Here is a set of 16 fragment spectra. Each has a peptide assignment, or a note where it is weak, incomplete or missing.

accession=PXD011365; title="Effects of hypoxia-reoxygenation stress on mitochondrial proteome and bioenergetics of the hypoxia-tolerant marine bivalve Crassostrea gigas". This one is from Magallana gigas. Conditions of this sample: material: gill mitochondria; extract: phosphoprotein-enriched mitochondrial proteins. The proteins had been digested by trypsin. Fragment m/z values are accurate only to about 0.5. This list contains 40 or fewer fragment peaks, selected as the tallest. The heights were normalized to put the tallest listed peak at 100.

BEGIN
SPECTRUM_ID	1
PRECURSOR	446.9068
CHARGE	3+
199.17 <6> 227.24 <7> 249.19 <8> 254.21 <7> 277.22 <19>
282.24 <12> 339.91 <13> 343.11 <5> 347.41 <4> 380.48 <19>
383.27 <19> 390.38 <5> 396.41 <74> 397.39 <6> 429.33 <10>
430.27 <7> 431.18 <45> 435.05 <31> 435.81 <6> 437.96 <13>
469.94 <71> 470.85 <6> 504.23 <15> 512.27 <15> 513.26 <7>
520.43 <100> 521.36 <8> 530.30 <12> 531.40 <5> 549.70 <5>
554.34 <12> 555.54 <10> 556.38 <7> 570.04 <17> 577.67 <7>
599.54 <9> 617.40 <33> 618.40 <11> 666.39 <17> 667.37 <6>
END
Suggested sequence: unidentified
Observed mass: 1337.699 Da

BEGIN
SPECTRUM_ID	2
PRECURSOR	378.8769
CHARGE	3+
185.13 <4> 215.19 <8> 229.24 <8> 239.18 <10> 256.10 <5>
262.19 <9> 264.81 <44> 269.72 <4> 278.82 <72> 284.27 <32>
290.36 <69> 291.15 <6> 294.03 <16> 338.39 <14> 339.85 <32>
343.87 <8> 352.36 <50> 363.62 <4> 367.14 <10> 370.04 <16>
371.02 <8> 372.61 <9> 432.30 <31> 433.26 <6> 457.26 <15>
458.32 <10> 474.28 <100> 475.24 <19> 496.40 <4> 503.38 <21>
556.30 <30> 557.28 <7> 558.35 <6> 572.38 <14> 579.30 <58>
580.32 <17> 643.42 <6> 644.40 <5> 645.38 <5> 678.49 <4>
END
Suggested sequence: unassigned
Observed mass: 1133.609 Da

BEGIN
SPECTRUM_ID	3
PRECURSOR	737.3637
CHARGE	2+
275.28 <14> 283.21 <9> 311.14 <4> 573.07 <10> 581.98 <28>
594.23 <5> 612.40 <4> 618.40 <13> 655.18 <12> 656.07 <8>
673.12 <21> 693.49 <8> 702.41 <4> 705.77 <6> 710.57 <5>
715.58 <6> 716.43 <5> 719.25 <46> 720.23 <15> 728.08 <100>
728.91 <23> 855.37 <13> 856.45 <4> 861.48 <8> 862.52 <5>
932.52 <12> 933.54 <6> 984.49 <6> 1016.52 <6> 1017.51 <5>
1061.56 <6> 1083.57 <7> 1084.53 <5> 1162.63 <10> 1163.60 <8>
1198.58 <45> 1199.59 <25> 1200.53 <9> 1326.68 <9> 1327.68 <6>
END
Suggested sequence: no reliable match
Observed mass: 1472.713 Da

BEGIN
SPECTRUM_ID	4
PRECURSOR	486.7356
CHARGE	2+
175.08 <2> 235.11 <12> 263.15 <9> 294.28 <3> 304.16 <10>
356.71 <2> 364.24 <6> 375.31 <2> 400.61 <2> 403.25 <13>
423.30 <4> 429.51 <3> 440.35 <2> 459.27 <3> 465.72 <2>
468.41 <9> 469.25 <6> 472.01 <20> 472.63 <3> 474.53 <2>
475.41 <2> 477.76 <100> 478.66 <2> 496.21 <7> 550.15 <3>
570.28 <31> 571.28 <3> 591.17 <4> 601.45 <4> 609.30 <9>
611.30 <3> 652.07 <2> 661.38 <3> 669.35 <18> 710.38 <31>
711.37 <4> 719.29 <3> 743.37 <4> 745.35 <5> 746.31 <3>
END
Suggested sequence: DGMVFTFR (0.90)
Calculated monoisotopic mass: 971.4535 Da
Explained intensity: 51%
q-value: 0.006
Observed mass: 971.457 Da
Fragment assignments:
y1	175.08
y3	423.30
y4	570.28
y5	669.35
b3	304.16
b4	403.25
p-18^2+	477.76
y4 M+1	571.28

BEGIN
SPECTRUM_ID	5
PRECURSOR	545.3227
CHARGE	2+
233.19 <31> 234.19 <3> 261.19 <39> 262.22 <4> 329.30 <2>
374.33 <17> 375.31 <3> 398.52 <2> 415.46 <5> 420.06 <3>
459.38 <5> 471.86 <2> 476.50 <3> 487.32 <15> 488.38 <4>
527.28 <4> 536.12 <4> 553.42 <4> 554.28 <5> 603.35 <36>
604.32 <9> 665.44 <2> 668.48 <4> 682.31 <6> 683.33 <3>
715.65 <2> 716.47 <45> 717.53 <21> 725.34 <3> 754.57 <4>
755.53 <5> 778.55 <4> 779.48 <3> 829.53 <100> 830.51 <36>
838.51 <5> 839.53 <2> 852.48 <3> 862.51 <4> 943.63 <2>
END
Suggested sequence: FLILPDMLK (0.95)
Calculated monoisotopic mass: 1088.6304 Da
Explained intensity: 72%
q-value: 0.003
Observed mass: 1088.631 Da
Fragment assignments:
y5	603.35
y6	716.47
y7	829.53
y7^2+	415.46
y8^2+	471.86
b2	261.19
b3	374.33
b4	487.32
b8	943.63
a2	233.19
a4	459.38
b3 M+1	375.31
y5 M+1	604.32
y6 M+1	717.53

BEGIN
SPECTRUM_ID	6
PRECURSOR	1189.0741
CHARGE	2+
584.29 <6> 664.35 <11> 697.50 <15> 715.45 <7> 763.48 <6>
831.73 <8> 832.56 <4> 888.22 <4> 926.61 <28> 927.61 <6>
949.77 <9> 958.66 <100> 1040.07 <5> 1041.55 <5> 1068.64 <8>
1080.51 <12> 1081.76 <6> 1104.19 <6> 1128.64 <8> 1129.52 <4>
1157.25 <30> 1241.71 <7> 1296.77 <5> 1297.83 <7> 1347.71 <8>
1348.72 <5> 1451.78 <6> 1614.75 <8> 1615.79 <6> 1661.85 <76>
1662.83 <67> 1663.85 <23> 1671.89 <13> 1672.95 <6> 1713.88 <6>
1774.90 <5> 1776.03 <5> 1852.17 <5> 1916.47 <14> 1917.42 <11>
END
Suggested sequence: no reliable match
Observed mass: 2376.134 Da

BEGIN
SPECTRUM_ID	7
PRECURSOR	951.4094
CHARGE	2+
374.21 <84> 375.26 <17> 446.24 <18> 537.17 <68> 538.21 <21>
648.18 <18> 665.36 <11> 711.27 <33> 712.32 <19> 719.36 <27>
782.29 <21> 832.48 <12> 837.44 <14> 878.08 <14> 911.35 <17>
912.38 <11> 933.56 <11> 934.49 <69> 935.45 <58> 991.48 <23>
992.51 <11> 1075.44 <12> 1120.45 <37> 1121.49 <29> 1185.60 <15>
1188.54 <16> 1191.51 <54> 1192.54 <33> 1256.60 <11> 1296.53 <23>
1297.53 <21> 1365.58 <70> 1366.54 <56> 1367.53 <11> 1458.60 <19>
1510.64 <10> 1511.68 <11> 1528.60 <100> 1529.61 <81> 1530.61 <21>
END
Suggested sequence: not identified
Observed mass: 1900.804 Da

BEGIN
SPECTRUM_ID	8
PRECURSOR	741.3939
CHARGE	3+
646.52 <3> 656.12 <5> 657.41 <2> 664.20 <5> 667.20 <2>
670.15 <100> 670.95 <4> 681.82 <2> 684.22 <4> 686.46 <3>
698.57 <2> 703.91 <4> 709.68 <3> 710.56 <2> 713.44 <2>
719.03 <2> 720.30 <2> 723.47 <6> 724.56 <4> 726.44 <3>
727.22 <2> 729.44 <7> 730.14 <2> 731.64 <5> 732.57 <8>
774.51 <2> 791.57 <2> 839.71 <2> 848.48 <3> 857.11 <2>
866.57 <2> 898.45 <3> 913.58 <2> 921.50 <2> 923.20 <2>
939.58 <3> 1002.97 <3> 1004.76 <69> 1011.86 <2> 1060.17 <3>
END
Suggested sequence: not identified
Observed mass: 2221.160 Da

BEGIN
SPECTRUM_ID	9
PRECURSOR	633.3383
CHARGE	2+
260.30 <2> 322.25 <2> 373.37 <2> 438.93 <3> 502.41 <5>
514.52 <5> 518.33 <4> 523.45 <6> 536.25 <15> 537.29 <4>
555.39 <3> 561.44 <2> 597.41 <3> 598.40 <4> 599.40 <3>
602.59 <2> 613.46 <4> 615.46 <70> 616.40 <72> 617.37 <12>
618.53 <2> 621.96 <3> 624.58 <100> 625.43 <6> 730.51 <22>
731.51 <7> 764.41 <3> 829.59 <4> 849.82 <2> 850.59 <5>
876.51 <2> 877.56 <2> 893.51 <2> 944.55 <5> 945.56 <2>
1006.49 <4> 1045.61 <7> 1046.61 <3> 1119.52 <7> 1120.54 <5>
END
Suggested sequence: EGTTFDIIEIK (0.70)
Observed mass: 1264.662 Da
Fragment assignments:
y4	502.41
y5	615.46
y6	730.51
b5	536.25
b7	764.41
b9	1006.49
b10	1119.52
y5-18	597.41
y5-17	598.40
b5-18	518.33
p-18^2+	624.58
b5 M+1	537.29
y6 M+1	731.51
b10 M+1	1120.54

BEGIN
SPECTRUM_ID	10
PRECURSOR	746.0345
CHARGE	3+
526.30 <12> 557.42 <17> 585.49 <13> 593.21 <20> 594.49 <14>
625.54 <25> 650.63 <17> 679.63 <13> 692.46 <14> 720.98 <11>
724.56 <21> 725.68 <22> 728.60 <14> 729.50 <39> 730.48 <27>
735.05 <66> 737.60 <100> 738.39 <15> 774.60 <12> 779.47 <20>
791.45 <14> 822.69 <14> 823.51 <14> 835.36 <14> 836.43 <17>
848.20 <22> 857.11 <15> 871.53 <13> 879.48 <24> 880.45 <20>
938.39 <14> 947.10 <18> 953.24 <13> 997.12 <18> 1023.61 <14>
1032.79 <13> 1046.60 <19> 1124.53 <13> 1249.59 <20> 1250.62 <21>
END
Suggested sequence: none found
Observed mass: 2235.082 Da

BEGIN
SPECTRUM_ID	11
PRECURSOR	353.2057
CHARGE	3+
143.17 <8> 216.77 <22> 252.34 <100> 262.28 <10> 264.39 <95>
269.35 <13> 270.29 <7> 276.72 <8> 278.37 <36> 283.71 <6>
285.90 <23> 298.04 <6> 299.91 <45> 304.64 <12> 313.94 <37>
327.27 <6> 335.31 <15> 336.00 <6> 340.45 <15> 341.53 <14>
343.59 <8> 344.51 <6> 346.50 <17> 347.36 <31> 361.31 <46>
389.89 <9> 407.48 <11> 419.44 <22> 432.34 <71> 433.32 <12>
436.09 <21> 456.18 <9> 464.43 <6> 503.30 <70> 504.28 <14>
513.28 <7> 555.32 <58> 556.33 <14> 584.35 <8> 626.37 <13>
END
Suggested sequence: LREGVAAVDK (0.80)
Observed mass: 1056.595 Da
Fragment assignments:
y2	262.28
y3	361.31
y4	432.34
y4^2+	216.77
y5	503.30
y5^2+	252.34
b5	555.32
b5^2+	278.37
b6	626.37
b6^2+	313.94
y6-18	584.35
b5-18^2+	269.35
b7-18^2+	340.45
b8-18^2+	389.89
b4 or b9^2+	456.18
p-18^3+	347.36
y4 M+1	433.32
y5 M+1	504.28
b5 M+1	556.33

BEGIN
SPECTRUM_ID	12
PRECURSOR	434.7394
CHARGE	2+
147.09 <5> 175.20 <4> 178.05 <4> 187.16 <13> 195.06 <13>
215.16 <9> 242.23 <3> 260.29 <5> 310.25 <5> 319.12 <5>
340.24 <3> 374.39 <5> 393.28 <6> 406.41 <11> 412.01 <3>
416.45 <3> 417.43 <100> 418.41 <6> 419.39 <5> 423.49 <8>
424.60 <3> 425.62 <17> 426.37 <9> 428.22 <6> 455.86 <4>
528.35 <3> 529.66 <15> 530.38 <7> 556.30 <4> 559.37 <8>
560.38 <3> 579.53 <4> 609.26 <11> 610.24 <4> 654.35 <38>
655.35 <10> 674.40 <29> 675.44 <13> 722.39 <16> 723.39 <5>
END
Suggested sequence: GHDWILK (0.80)
Observed mass: 867.464 Da
Fragment assignments:
y1	147.09
y2	260.29
y4	559.37
y5	674.40
y6^2+	406.41
b2	195.06
b3	310.25
b5	609.26
b6	722.39
y2-18	242.23
p-18^2+	425.62
y4 M+1	560.38
b5 M+1	610.24
y5 M+1	675.44
b6 M+1	723.39

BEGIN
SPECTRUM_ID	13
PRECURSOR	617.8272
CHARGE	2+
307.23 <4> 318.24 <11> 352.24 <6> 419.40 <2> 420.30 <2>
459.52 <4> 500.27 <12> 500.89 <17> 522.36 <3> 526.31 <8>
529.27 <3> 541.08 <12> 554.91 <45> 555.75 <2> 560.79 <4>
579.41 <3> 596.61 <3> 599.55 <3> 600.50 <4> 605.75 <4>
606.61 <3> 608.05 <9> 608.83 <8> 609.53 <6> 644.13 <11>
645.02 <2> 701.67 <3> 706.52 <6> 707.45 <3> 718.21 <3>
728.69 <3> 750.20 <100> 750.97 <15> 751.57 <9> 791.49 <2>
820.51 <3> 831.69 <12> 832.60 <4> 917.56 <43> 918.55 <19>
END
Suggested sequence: none found
Observed mass: 1233.640 Da

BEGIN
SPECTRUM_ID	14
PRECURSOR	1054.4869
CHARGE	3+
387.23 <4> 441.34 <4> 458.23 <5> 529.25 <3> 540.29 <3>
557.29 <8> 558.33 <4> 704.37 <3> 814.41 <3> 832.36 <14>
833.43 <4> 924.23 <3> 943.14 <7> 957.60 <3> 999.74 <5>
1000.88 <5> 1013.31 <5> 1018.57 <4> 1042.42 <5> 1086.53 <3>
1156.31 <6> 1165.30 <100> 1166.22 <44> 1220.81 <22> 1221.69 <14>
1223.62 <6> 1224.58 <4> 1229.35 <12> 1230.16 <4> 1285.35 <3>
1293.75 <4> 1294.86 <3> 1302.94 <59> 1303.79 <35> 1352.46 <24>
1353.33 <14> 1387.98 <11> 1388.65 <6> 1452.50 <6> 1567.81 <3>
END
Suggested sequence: unknown
Observed mass: 3160.439 Da

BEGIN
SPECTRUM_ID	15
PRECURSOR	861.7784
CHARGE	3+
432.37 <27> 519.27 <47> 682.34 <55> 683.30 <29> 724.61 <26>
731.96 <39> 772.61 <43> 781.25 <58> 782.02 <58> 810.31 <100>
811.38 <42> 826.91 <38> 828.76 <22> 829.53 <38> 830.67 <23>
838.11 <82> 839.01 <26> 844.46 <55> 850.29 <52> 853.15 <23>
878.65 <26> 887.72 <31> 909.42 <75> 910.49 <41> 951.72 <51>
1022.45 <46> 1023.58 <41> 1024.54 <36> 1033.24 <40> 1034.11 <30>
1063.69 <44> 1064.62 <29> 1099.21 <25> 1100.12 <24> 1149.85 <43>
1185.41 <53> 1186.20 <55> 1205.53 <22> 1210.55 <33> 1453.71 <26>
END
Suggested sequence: unidentified
Observed mass: 2582.313 Da

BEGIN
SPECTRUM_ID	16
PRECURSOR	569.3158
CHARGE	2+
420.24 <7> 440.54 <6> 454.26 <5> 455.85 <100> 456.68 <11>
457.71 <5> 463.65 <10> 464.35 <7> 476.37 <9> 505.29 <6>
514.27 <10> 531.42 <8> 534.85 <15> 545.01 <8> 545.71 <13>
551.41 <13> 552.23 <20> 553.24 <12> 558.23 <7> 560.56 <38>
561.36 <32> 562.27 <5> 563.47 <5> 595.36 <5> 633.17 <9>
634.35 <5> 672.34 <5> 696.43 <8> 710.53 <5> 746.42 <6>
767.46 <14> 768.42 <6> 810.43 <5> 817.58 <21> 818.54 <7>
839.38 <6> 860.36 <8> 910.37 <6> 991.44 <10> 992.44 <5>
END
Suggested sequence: unidentified
Observed mass: 1136.617 Da